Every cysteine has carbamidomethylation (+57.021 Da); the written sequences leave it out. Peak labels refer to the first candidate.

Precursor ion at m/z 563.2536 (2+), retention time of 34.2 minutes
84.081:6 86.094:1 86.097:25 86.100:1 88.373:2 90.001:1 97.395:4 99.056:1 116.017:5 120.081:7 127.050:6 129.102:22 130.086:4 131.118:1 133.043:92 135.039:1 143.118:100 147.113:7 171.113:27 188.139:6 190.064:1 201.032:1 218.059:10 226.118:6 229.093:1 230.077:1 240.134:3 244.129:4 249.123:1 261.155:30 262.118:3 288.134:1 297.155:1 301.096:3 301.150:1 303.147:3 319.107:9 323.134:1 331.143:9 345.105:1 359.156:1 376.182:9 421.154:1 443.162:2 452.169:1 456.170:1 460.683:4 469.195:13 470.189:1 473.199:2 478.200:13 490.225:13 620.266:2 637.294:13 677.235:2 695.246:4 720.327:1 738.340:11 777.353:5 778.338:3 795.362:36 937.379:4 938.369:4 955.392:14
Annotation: 147.113 (y1 +K); 261.155 (y2 +N); 376.182 (y3 +D); 490.225 (y4 +N); 637.294 (y5 +F); 738.340 (y6 +T); 795.362 (y7 +G); 955.392 (y8 +C); 478.200 (y8^2); 171.113 (b2 +GL); 331.143 (b3 +C); 129.102 (y1-18); 130.086 (y1-17); 244.129 (y2-17); 359.156 (y3-17); 473.199 (y4-17); 620.266 (y5-17); 720.327 (y6-18); 777.353 (y7-18); 778.338 (y7-17); 937.379 (y8-18); 938.369 (y8-17); 469.195 (y8-18^2); 143.118 (a2); 303.147 (a3); 190.064 (int CG-28); 218.059 (int CG); 230.077 (int ND); 249.123 (int TF); 262.118 (int FN); 301.096 (int CGT-18); 319.107 (int CGT); 84.081 (imm(K-17)); 86.097 (imm(L/I)); 120.081 (imm(F)); 133.043 (imm(C(cam)))
Proposed sequence: GLCGTFNDNK 99%
Modifications: only the fixed ones
Calculated mass: 1124.4921 Da
Share of listed intensity explained: 89%
Backbone bonds with an ion: 8 of 9
Observed mass: 1124.493 Da
Order not shown by the fragments: G1-L2

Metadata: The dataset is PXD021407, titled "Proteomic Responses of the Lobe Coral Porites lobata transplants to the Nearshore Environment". The analysed material came from Porites lobata. Conditions of this sample: material: coral fragment; extract: host S9 post-mitochondrial protein fraction, tryptic digest. The peptides come from proteins digested with trypsin. Fragmentation was carried out by HCD, with Q Exactive as the instrument.